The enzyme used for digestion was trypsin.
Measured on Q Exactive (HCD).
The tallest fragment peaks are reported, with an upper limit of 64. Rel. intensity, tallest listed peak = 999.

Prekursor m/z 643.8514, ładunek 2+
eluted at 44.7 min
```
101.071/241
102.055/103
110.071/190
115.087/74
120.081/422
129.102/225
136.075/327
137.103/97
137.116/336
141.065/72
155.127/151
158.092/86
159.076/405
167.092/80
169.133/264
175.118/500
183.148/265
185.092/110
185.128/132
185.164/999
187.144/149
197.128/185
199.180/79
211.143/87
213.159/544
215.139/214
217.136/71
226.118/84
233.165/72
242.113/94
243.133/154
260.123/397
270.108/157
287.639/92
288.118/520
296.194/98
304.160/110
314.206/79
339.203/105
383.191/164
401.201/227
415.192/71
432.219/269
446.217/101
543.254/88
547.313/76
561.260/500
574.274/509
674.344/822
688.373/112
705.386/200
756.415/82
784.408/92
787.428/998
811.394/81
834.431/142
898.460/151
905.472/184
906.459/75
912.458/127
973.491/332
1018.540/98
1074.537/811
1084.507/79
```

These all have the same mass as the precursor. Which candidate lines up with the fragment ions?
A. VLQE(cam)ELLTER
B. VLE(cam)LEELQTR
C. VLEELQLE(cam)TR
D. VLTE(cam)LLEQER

Which one? D, VLTE(cam)LLEQER. Matching b and y ions: 4 for A, 3 for B, 3 for C and 10 for D.

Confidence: probable
Ions assigned: a2 (185.164) | y6 (787.428) | y5 (674.344) | y8 (1074.537) | b2 (213.159) | internal TE(cam) (288.118) | y4 (561.260) | y1 (175.118) | internal TE(cam)-28 (260.123) | y7 (973.491) | y3 (432.219) | imm. Q (101.071) | internal LTE(cam) (401.201) | internal LT (215.139) | internal LT-18 (197.128) | internal LTE(cam)-18 (383.191) | internal TE(cam)-18 (270.108) | internal LE (243.133) | internal LT-28 (187.144) | y2 (304.160) | imm. E (102.055) | b3-18 (296.194) | y4-18 (543.254) | y1-17 (158.092) | b3 (314.206) | y3-17 (415.192)